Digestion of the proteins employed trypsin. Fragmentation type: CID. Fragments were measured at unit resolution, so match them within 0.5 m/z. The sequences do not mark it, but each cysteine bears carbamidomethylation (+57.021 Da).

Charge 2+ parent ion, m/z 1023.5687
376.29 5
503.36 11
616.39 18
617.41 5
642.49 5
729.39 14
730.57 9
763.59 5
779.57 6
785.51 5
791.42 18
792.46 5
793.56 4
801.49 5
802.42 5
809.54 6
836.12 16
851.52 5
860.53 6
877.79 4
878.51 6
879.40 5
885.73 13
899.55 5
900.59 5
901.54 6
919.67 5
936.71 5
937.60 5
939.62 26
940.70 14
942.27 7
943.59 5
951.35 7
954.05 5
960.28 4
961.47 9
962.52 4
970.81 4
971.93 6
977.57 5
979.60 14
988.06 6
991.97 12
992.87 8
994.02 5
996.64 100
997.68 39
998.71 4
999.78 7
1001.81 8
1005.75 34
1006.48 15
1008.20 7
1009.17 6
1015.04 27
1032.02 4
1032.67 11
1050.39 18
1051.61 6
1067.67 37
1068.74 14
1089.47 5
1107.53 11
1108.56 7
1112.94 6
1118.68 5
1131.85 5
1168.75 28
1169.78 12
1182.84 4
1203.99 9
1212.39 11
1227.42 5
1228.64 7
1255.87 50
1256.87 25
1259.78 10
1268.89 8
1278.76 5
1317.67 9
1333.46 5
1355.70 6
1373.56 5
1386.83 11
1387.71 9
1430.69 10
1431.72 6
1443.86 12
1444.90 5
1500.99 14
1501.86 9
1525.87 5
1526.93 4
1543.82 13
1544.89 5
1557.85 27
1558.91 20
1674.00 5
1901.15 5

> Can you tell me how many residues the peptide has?
20 residues.

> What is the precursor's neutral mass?
2045.123 Da, calculated as (m/z − 1.00728) × 2.

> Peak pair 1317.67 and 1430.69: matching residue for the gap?
The step is 113.02; leucine or isoleucine (L/I) has residue mass 113.08 and matches it.

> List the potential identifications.
YIVLGGGMSTAGPILIENIK (near certain, 99%)

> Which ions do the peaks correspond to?
376.29: b3
503.36: y4
616.39: y5
617.41: y5 isotope
642.49: b7-H2O
729.39: y6
779.57: y16++
791.42: b8
792.46: b8 isotope
836.12: y17++
860.53: b9-H2O
878.51: b9
885.73: y18++
939.62: y8
940.70: y8 isotope
961.47: b10-H2O
962.52: b10-H2O isotope
979.60: b10 or y9-NH3
996.64: y9
997.68: y9 isotope
1067.67: y10
1068.74: y10 isotope
1089.47: b12-H2O
1107.53: b12
1108.56: b12 isotope
1168.75: y11
1169.78: y11 isotope
1255.87: y12
1256.87: y12 isotope
1317.67: b14
1386.83: y13
1387.71: y13 isotope
1430.69: b15
1431.72: b15 isotope
1443.86: y14
1444.90: y14 isotope
1500.99: y15
1501.86: y15 isotope
1525.87: b16-H2O
1526.93: b16-H2O isotope
1543.82: b16
1544.89: b16 isotope
1557.85: y16
1558.91: y16 isotope

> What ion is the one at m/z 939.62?
That peak, m/z 939.62, is y8: the last 8 residues (PILIENIK), charge 1+.

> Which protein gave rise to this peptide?
Glucokinase (glk, A0A0H3K8S3), residues 263 to 282.